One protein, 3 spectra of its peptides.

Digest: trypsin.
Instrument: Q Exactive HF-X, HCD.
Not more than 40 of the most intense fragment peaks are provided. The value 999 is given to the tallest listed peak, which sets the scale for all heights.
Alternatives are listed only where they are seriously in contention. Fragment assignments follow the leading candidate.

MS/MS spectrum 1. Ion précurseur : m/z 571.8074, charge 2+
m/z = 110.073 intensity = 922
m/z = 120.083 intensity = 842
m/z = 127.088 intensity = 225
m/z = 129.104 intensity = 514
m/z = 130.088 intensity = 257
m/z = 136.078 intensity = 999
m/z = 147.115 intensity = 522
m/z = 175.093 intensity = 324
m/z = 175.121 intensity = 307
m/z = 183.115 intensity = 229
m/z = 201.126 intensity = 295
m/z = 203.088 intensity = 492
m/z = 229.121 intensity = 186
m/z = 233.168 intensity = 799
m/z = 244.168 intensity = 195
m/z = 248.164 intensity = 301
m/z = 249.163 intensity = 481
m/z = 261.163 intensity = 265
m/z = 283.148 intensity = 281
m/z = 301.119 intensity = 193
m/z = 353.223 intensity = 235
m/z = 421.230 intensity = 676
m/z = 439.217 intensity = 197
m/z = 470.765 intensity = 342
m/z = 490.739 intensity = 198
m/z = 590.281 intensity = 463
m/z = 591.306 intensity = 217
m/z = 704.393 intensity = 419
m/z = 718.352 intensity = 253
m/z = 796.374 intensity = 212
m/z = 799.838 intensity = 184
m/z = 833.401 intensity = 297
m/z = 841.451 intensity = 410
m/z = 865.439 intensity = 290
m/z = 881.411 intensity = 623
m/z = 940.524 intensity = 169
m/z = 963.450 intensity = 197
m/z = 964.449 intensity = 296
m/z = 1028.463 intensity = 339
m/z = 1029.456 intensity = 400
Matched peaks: 110.073 [imm. H], 421.230 [y7^2], 147.115 [y1], 129.104 [y1-H2O], 203.088 [b2], 704.393 [y6], 841.451 [y7], 470.765 [y8^2], 175.093 [a2], 248.164 [y2], 130.088 [y1-NH3], 591.306 [y5], 796.374 [b7], 439.217 [b4], 940.524 [y8]
Candidate sequences:
- AMVHIDEVTK (99%)

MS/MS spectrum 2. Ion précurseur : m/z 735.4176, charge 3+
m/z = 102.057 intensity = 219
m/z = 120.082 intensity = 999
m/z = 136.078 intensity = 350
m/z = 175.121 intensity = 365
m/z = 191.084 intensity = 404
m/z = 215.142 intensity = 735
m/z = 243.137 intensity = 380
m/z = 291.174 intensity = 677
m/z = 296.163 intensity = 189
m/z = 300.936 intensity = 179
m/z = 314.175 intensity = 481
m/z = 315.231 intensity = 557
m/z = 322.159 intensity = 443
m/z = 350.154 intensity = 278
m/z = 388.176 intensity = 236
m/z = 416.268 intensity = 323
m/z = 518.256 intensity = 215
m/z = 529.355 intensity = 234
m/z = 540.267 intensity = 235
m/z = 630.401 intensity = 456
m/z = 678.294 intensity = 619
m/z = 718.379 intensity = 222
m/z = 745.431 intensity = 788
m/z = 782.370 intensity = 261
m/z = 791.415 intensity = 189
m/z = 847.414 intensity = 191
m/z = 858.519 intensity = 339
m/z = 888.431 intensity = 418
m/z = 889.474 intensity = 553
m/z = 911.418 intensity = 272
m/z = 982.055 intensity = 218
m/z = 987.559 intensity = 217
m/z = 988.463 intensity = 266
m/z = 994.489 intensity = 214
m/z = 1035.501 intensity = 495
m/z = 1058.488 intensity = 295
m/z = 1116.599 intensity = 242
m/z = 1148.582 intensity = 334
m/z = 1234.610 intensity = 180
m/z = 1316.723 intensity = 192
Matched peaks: 745.431 [y6], 215.142 [a2], 314.175 [b3], 630.401 [y5], 243.137 [b2], 175.121 [y1], 858.519 [y7], 416.268 [y3], 1116.599 [y9], 529.355 [y4], 102.057 [a1], 987.559 [y8], 1316.723 [y11], 296.163 [b3-H2O]
Candidate sequences:
- ELALPNHLTVEEIDTLIQR (90%)

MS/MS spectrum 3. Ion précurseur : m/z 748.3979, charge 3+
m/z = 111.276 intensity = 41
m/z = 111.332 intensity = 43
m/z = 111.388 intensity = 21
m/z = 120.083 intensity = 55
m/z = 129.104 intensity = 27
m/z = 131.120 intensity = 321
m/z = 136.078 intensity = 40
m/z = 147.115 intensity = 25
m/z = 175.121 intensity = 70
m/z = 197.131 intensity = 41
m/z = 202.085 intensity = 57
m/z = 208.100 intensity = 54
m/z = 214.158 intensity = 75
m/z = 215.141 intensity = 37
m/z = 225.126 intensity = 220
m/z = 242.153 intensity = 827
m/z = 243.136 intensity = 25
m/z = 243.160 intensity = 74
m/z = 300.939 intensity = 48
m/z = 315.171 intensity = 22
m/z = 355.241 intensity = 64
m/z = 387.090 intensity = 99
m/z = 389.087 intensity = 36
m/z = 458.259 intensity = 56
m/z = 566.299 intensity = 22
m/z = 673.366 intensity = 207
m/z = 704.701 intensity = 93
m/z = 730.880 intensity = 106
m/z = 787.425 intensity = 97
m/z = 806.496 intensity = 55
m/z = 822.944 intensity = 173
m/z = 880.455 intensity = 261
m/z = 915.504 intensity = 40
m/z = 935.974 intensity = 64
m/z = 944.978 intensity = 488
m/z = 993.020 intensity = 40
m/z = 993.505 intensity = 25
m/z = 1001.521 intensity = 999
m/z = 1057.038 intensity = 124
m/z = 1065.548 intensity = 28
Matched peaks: 1001.521 [y17^2], 242.153 [b2], 944.978 [y16^2], 880.455 [y15^2], 225.126 [b2-NH3], 673.366 [y11^2], 822.944 [y14^2], 1057.038 [y18-NH3^2], 730.880 [y12^2], 787.425 [y13^2], 214.158 [a2], 175.121 [y1], 355.241 [b3], 935.974 [y16-H2O^2], 458.259 [y7^2], 197.131 [int. TL-H2O], 915.504 [y7], 215.141 [int. TL], 1065.548 [y18^2], 243.136 [int. IE], 566.299 [y9^2]
Candidate sequences:
- LQIEDALDTLTDREENVLR (99%)

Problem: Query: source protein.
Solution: RNA polymerase sigma factor SigA (rpoD, A0AAW9K4B5, Carnobacterium maltaromaticum).

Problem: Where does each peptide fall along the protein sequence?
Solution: AMVHIDEVTK (27-36), ELALPNHLTVEEIDTLIQR (37-55), LQIEDALDTLTDREENVLR (301-319).

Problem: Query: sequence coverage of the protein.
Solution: The peptides cover 48 of the 370 residues, i.e. 13%.